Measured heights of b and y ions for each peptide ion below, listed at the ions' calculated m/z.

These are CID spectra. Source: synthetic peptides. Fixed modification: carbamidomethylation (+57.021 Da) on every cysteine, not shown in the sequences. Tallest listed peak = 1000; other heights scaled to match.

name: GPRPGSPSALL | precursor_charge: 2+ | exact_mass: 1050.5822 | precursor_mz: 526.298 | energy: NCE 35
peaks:
245.19 Th, 40 = y2
311.18 Th, 20 = b3
404.21 Th, 130 = b9^2
460.75 Th, 1000 = b10^2
500.31 Th, 50 = y5
552.29 Th, 50 = b6
736.37 Th, 20 = b8
741.41 Th, 20 = y8
807.41 Th, 140 = b9
920.49 Th, 30 = b10
END

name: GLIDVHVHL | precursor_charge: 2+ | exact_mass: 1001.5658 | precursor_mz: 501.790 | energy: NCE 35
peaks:
171.11 Th, 80 = b2
269.16 Th, 190 = y2
284.20 Th, 70 = b3
302.68 Th, 70 = y5^2
360.20 Th, 80 = y6^2
368.23 Th, 140 = y3
399.22 Th, 90 = b4
416.74 Th, 1000 = y7^2
436.24 Th, 450 = b8^2
473.28 Th, 110 = y8^2
505.29 Th, 30 = y4
604.36 Th, 230 = y5
635.35 Th, 110 = b6
719.38 Th, 660 = y6
734.42 Th, 70 = b7
832.47 Th, 280 = y7
871.48 Th, 80 = b8
END

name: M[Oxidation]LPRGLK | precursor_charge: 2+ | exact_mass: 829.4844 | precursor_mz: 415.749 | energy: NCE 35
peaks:
147.11 Th, 70 = y1
261.13 Th, 140 = b2
285.69 Th, 110 = y5^2
317.22 Th, 30 = y3
342.70 Th, 30 = b6^2
473.32 Th, 20 = y4
514.28 Th, 30 = b4
570.37 Th, 1000 = y5
571.30 Th, 320 = b5
683.46 Th, 40 = y6
684.39 Th, 310 = b6
END

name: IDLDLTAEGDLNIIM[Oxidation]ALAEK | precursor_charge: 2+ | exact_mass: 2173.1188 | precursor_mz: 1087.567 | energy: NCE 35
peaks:
342.20 Th, 40 = b3
347.19 Th, 150 = y3
457.23 Th, 130 = b4
460.28 Th, 110 = y4
531.31 Th, 180 = y5
566.33 Th, 50 = y10^2
570.31 Th, 130 = b5
623.84 Th, 50 = y11^2
652.35 Th, 50 = y12^2
671.36 Th, 90 = b6
678.35 Th, 240 = y6
716.87 Th, 50 = y13^2
742.40 Th, 200 = b7
752.39 Th, 50 = y14^2
791.43 Th, 380 = y7
802.91 Th, 110 = y15^2
859.46 Th, 130 = y16^2
871.44 Th, 300 = b8
904.52 Th, 190 = y8
916.97 Th, 70 = y17^2
928.46 Th, 150 = b9
973.51 Th, 120 = y18^2
1018.56 Th, 530 = y9
1031.02 Th, 70 = y19^2
1043.49 Th, 630 = b10
1131.64 Th, 250 = y10
1156.57 Th, 170 = b11
1246.67 Th, 180 = y11
1270.62 Th, 120 = b12
1303.69 Th, 1000 = y12
1383.70 Th, 180 = b13
1432.74 Th, 450 = y13
1496.78 Th, 120 = b14
1503.77 Th, 430 = y14
1604.82 Th, 250 = y15
1643.82 Th, 30 = b15
1714.86 Th, 50 = b16
1717.90 Th, 40 = y16
1827.94 Th, 200 = b17
1898.98 Th, 70 = b18
END

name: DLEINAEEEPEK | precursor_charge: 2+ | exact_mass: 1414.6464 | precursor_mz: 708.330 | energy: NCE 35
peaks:
229.12 Th, 160 = b2
358.16 Th, 500 = b3
373.21 Th, 440 = y3
471.24 Th, 290 = b4
473.21 Th, 10 = y8^2
502.25 Th, 330 = y4
529.75 Th, 20 = y9^2
585.29 Th, 170 = b5
594.27 Th, 190 = y10^2
631.29 Th, 230 = y5
656.33 Th, 260 = b6
760.34 Th, 420 = y6
785.37 Th, 100 = b7
831.37 Th, 290 = y7
914.41 Th, 180 = b8
945.42 Th, 1000 = y8
1043.45 Th, 390 = b9
1058.50 Th, 530 = y9
1187.54 Th, 200 = y10
1269.55 Th, 60 = b11
END